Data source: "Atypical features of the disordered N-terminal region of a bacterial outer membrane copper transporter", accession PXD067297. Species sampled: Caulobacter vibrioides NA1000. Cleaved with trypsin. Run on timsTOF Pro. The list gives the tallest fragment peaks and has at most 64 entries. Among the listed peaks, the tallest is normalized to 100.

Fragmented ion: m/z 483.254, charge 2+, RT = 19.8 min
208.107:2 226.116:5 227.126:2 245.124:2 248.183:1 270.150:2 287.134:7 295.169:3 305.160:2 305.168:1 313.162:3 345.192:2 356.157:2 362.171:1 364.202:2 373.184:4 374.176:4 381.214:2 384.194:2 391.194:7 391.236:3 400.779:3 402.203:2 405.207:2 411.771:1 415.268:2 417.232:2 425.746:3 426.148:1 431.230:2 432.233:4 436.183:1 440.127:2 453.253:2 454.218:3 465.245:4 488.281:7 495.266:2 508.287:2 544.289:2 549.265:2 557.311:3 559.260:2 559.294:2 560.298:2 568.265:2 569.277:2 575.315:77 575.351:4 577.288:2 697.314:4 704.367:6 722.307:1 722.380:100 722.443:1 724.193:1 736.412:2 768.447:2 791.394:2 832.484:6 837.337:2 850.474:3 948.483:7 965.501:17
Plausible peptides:
1) DKFSAIER (almost certain)
Mods: none
Molecular formula: C42H68N12O14
Bond coverage: 6 of 7
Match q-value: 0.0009
Protein: Poly(A) polymerase/tRNA-nucleotidyltransferase (CCNA_00413, A0A0H3C6S6)
Observed mass: 964.493 Da
Cleavage: one end was not made by the enzyme
What each peak is:
- 226.116: b2-H2O
- 287.134: y2-NH3
- 373.184: b3-H2O
- 374.176: b3-NH3
- 391.194: b3
- 417.232: y7-NH3++
- 425.746: y7++
- 488.281: y4
- 549.265: b5
- 557.311: y5-H2O
- 575.315: y5
- 704.367: y6-H2O
- 722.380: y6
- 791.394: b7
- 850.474: y7
- 965.501: parent